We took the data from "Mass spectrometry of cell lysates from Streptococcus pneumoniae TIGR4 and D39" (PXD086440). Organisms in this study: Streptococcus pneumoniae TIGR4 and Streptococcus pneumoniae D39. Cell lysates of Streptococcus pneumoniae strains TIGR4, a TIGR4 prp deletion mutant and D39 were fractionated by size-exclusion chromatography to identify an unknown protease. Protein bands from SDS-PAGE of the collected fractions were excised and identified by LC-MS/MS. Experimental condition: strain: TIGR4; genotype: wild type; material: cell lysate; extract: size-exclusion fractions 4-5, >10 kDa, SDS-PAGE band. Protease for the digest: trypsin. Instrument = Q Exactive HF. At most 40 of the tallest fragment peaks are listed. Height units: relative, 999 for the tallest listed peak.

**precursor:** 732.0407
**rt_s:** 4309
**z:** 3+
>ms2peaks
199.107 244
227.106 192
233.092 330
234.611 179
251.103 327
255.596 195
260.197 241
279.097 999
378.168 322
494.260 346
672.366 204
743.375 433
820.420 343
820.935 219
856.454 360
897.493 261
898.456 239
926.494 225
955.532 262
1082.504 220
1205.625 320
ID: YDVITADRDLAPEIQSM(ox)IK
Confidence: toss-up, 60%
Competing matches: another sequence or form (toss-up, 40%)
Fragment annotation: 260.197 (y2), 494.260 (y4), 279.097 (b2), 378.168 (b3), 251.103 (a2)